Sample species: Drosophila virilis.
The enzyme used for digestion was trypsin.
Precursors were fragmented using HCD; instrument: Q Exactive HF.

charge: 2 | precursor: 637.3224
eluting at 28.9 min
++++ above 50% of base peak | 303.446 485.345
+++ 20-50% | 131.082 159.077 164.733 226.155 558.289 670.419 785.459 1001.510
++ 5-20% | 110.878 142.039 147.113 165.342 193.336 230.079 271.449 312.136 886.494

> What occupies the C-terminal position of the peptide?
K, that is, lysine.

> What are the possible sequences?
1. SANDTDGQPKLK | 99%

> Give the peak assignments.
131.082 [a2+], 147.113 [y1+], 159.077 [b2+], 226.155 [internal-PK], 230.079 [internal-ND], 485.345 [y4+], 558.289 [y10++], 670.419 [y6+], 785.459 [y7+], 886.494 [y8+], 1001.510 [y9+]